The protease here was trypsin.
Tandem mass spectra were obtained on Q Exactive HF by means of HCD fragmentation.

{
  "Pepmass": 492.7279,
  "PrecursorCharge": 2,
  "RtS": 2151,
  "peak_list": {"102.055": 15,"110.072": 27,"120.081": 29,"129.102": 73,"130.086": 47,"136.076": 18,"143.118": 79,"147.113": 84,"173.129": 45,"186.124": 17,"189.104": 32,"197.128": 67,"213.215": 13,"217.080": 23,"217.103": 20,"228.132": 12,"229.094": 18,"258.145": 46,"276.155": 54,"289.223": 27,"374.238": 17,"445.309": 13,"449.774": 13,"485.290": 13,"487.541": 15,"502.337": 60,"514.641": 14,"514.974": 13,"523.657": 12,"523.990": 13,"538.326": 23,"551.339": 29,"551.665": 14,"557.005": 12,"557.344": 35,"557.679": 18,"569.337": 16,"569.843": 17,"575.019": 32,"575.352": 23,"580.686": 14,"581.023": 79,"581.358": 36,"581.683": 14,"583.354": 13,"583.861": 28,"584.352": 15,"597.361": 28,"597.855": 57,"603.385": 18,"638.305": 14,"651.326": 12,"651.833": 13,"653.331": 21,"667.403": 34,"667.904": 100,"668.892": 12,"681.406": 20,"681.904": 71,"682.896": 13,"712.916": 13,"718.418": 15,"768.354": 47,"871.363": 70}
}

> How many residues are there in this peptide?
Residues: 9.

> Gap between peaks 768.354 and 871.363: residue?
It works out to 103.009, which fits cysteine (C) (residue mass 103.009).

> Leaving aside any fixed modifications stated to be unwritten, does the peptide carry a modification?
No, nothing to report.

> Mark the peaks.
mz,ion
120.081,immonium F
129.102,y1-H2O
130.086,y1-NH3
147.113,y1
189.104,a2
217.103,b2
653.331,y6
768.354,y7
871.363,y8

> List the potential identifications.
ICDFSNASK
Certainty: 98%

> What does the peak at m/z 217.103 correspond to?
m/z 217.103 is b2: the first 2 residues (IC), charge 1+.

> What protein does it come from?
Peroxisomal multifunctional enzyme type 2 (Hsd17b4, P51660), residues 276 to 284.